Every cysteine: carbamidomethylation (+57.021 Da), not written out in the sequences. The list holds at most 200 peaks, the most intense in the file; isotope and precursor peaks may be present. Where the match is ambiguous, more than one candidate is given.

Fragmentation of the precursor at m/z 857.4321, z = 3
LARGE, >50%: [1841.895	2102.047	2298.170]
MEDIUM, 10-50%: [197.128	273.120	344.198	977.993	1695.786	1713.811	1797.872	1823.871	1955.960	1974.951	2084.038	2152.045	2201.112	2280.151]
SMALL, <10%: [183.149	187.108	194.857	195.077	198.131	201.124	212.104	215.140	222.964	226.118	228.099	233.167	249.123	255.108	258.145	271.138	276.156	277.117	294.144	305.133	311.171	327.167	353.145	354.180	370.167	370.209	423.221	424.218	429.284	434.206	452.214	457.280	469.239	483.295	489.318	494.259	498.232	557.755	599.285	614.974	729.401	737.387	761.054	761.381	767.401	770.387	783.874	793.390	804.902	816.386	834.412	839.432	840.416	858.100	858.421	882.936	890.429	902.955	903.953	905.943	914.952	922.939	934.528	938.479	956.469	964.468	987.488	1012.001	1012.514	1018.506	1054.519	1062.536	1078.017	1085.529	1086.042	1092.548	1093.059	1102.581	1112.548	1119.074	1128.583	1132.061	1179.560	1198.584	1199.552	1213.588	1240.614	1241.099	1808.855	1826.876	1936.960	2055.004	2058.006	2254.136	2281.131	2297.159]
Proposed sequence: TGNPVFLPISTLLGSIGNQEAFEK, carrying a calcium ion in place of two protons (+37.947 Da) at an undetermined site (40%) / something else (60%)
Observed mass: 2569.274 Da
Peak annotations: 197.128 is PV internal | 198.131 is PV internal 13C | 201.124 is IS internal | 212.104 is NP internal | 215.140 is TL internal | 249.123 is FE-28 internal | 255.108 is b3-18 | 258.145 is y2-18 | 273.120 is b3 | 276.156 is y2 | 277.117 is FE internal | 311.171 is NPV internal | 344.198 is PVF internal | 353.145 is b4-17 | 423.221 is y3 | 452.214 is b5-17 | 457.280 is PVFL internal | 469.239 is b5 | 494.259 is y4 | 599.285 is b6-17 | 816.386 is y15^2+ | 977.993 is y18^2+ | 1092.548 is y20-17^2+ | 1093.059 is y20-17^2+ 13C | 1823.871 is y17-18 | 1841.895 is y17 | 1936.960 is y18-18 | 2084.038 is y19-18 | 2102.047 is y19 | 2201.112 is y20 | 2280.151 is y21-18 | 2298.170 is y21

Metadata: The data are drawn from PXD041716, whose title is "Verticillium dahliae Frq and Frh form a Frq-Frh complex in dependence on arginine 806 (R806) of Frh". The biological material was derived from Verticillium dahliae JR2. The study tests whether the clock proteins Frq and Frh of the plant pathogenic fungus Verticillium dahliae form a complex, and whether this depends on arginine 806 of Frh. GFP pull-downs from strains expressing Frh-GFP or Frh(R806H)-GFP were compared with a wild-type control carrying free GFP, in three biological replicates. The sample: strain: JR2; material: mycelium; medium: simulated xylem medium; time: 2 days; extract: GFP pull-down eluate. Digestion enzyme: trypsin. Instrument for these spectra: Q Exactive HF. The peak lists were processed by MaxQuant, which moves fragments of known charge to their 1+ m/z.